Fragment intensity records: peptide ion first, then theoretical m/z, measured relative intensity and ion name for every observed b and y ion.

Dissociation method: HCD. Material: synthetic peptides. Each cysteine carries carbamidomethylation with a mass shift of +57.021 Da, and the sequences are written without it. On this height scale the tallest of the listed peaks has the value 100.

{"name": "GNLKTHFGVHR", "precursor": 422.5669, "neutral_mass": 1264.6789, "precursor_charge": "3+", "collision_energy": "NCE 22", "masses": [172.0717, 175.1190, 206.1268, 234.6375, 285.1557, 308.1717, 312.1779, 326.1823, 376.7012, 399.7165, 411.2463, 427.2250, 428.2272, 468.2677, 477.7614, 491.2725, 546.2909, 547.8145, 615.3362, 651.3573, 752.3951], "heights": [36, 23, 3, 3, 4, 77, 36, 46, 10, 23, 16, 44, 12, 88, 3, 79, 28, 100, 50, 50, 3], "ion": ["b2", "y1", "y3(2+)", "y4(2+)", "b3", "y5(2+)", "y2", "b6(2+)", "y6(2+)", "b7(2+)", "y3", "y7(2+)", "b8(2+)", "y4", "b9(2+)", "y8(2+)", "b10(2+)", "y9(2+)", "y5", "b6", "y6"]}

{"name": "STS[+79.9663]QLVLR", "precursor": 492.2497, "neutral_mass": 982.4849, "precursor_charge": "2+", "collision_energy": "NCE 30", "masses": [175.1190, 189.0870, 288.2030, 356.0854, 387.2714, 484.1439, 500.3555, 597.2280, 628.4141, 795.4124], "heights": [41, 43, 58, 3, 93, 3, 100, 6, 50, 48], "ion": ["y1", "b2", "y2", "b3", "y3", "b4", "y4", "b5", "y5", "y6"]}

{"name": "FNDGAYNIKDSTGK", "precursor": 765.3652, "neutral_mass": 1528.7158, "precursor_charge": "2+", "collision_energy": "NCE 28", "masses": [204.1343, 262.1186, 377.1456, 434.1670, 505.2041, 513.2667, 548.7853, 577.2960, 634.8095, 691.8309, 1025.5262, 1096.5634, 1153.5848, 1268.6117, 1382.6547], "heights": [4, 96, 66, 19, 21, 6, 6, 94, 89, 100, 71, 23, 64, 73, 8], "ion": ["y2", "b2", "b3", "b4", "b5", "y9(2+)", "y10(2+)", "y11(2+)", "y12(2+)", "y13(2+)", "y9", "y10", "y11", "y12", "y13"]}

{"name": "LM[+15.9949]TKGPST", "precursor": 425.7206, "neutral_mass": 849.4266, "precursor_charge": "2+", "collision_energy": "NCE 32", "masses": [120.0655, 207.0975, 261.1267, 304.1503, 361.1718, 489.2667, 490.2694, 547.2908, 590.3144, 737.3498], "heights": [85, 20, 29, 29, 41, 39, 17, 14, 100, 67], "ion": ["y1", "y2", "b2", "y3", "y4", "y5", "b4", "b5", "y6", "y7"]}

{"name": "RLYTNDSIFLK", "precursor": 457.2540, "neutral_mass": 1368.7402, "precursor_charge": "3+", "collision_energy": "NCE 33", "masses": [147.1128, 204.1363, 217.1315, 260.1969, 270.1924, 407.2653, 433.2558, 520.3494, 534.3035, 607.3813, 648.3464, 722.4083, 763.3734], "heights": [100, 6, 8, 31, 25, 37, 37, 12, 19, 14, 15, 10, 14], "ion": ["y1", "y3(2+)", "b3(2+)", "y2", "b2", "y3", "b3", "y4", "b4", "y5", "b5", "y6", "b6"]}

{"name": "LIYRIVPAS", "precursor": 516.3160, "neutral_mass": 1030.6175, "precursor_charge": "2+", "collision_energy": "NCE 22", "masses": [106.0499, 227.1754, 274.1397, 373.2082, 379.7498, 428.2762, 463.7947, 546.3398, 642.3933, 659.4239, 758.4923, 805.4567, 918.5407, 926.5822], "heights": [7, 11, 97, 4, 11, 23, 13, 2, 1, 5, 100, 27, 1, 10], "ion": ["y1", "b2", "y3", "y4", "b6(2+)", "b7(2+)", "b8(2+)", "b4", "y6", "b5", "b6", "y7", "y8", "b8"]}

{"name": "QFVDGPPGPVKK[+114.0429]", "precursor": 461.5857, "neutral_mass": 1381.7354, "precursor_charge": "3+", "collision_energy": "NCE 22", "masses": [261.1557, 276.1343, 293.1896, 370.2267, 375.2027, 389.2507, 418.7531, 447.2638, 504.7773, 547.2511, 554.3115, 585.3719, 642.3933, 644.3038, 739.4461, 798.3781], "heights": [21, 6, 23, 19, 5, 10, 42, 27, 29, 61, 13, 35, 34, 14, 100, 5], "ion": ["y1", "b2", "y4(2+)", "y6(2+)", "b3", "y2", "y7(2+)", "y8(2+)", "y9(2+)", "b5", "y10(2+)", "y4", "y5", "b6", "y6", "b8"]}

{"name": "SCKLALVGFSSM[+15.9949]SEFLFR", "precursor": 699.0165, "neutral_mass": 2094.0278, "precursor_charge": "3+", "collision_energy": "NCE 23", "masses": [175.1190, 248.0699, 322.1874, 386.7229, 415.2336, 435.2714, 473.2286, 488.7679, 516.7446, 532.2839, 560.2606, 582.3398, 633.7948, 649.3176, 662.3055, 673.3702, 711.3824, 711.8397, 757.3549, 768.3818, 772.4386, 798.4145, 829.4600, 830.8891, 887.4312, 924.4899, 945.4499, 960.9653, 976.5284, 1032.4819, 1063.5604, 1119.5139, 1266.5823, 1323.6038], "heights": [31, 12, 56, 12, 12, 38, 19, 31, 44, 31, 69, 50, 31, 19, 62, 62, 31, 38, 12, 19, 100, 100, 56, 12, 12, 12, 50, 6, 44, 62, 19, 62, 6, 19], "ion": ["y1", "b2", "y2", "b7(2+)", "b8(2+)", "y3", "y7(2+)", "b9(2+)", "y8(2+)", "b10(2+)", "y9(2+)", "y4", "y10(2+)", "b12(2+)", "y11(2+)", "b6", "y5", "y12(2+)", "b14(2+)", "y13(2+)", "b7", "y6", "b8", "b15(2+)", "b16(2+)", "y16(2+)", "y7", "b17(2+)", "b9", "y8", "b10", "y9", "y10", "y11"]}